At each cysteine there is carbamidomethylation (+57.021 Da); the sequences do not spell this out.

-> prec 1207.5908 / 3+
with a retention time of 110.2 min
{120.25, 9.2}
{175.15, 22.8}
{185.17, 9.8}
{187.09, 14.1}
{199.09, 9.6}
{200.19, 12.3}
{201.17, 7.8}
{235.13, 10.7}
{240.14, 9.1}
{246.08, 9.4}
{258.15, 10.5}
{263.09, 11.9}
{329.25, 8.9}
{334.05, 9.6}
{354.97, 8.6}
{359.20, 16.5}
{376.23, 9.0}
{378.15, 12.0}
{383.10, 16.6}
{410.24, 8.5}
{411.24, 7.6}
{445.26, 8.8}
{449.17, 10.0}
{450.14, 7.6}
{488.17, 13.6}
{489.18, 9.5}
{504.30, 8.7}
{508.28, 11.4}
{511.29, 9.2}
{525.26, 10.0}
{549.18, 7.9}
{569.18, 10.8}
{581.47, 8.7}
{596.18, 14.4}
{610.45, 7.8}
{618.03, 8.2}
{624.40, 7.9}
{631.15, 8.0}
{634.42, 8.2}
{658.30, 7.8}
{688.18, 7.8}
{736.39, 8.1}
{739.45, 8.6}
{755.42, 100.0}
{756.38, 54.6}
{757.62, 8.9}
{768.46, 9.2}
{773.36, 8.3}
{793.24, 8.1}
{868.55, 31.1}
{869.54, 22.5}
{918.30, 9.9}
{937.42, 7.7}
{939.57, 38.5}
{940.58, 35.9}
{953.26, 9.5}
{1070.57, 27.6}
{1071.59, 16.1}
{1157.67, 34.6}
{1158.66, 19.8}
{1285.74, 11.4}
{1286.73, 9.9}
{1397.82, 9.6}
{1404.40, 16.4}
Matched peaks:
mz,ion
175.15,y1 +R
246.08,y2 +A
359.20,y3 +I
488.17,y4 +E
658.30,y6 +AV
755.42,y7 +P
868.55,y8 +L
939.57,y9 +A
1070.57,y10 +M
1157.67,y11 +S
1285.74,y12 +Q
187.09,b2 +AD
334.05,b3 +F
449.17,b4 +D
596.18,b5 +F
768.46,b13(2+)
918.30,b16(2+) +AID
756.38,y7 isotope
1071.59,y10 isotope
1158.66,y11 isotope
1286.73,y12 isotope
Proposed peptide: ADFDFIDQFIADHAIDVATTEQSMALPAVEIAR [0.99]
Modifications: none; Backbone bonds with an ion: 17 of 32; Protein match: Diol/glycerol dehydratase large subunit domain-containing protein (MSMEI_1510, I7FGK5); Position in protein: 69-101; Species: Mycolicibacterium smegmatis

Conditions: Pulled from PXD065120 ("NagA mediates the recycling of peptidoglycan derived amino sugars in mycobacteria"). Material from Mycolicibacterium smegmatis was analysed. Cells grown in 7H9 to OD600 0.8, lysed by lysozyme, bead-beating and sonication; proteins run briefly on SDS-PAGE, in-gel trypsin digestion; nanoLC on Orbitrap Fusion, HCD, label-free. The protease used was trypsin. The instrument used was Orbitrap Fusion. Fragment m/z values are accurate only to about 0.5.